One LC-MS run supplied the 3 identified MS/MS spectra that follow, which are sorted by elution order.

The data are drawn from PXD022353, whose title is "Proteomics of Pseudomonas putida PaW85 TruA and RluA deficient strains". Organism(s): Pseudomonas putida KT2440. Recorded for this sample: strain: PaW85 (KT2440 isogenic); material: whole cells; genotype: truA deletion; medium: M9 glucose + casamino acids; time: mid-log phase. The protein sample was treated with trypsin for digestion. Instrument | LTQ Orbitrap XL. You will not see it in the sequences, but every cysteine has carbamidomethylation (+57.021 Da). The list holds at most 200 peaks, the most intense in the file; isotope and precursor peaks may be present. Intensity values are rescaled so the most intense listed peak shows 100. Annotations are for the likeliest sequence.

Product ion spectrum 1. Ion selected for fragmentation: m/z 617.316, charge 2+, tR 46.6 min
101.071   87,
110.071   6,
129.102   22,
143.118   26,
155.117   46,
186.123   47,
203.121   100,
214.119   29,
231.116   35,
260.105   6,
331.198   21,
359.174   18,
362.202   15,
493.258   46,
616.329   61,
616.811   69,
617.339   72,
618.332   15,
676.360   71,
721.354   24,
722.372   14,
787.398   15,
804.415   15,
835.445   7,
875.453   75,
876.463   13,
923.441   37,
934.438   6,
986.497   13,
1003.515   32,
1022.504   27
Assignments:
362.202: y3
676.360: y7
804.415: y8
875.453: y9
1003.515: y10
231.116: b2
359.174: b3
129.102: y1-H2O
787.398: y8-NH3
986.497: y10-NH3
493.258: y10-H2O^2
203.121: a2
260.105: int(MQ)
101.071: imm(Q)
876.463: y9 M+1
Proposed peptide: VMQAQGSGLTNK
Confidence in the match: 90%

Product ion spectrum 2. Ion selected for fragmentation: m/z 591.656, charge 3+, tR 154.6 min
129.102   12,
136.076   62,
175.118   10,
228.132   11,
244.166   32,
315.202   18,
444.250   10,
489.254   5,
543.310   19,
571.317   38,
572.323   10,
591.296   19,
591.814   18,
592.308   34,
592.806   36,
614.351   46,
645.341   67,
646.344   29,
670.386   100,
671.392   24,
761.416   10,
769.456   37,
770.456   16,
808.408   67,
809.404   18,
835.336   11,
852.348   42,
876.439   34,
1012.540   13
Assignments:
244.166: y2
315.202: y3
444.250: y4
543.310: y5
614.351: y6
761.416: y7
876.439: y8
571.317: b5
670.386: b6
769.456: b7
1012.540: b9
129.102: y1-H2O
228.132: int(VQ)
572.323: b5 M+1
671.392: b6 M+1
770.456: b7 M+1
Proposed peptide: SDRLVVVQDFAVEAPK
Confidence in the match: 99%

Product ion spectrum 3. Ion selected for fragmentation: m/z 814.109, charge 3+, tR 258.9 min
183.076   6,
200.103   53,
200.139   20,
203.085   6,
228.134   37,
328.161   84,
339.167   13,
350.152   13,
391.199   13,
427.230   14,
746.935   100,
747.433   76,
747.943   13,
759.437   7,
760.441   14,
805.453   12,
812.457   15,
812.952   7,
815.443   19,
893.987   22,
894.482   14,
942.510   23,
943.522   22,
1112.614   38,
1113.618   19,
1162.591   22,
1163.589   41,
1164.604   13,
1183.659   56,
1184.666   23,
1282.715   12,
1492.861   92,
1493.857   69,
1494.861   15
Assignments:
805.453: y7
942.510: y8
1112.614: y10
1183.659: y11
1282.715: y12
1492.861: y14
746.935: y14^2
812.457: y15^2
893.987: y16^2
200.103: b2
328.161: b3
427.230: b4
183.076: b2-NH3
200.139: int(QV-CO)
228.134: int(QV)
391.199: int(QVY)
747.433: y14^2 M+1
812.952: y15^2 M+1
894.482: y16^2 M+1
943.522: y8 M+1
1113.618: y10 M+1
1184.666: y11 M+1
1493.857: y14 M+1
1494.861: y14 M+2
Proposed peptide: AQQVQVYMPLVAGLHAILFEGR
Confidence in the match: 99%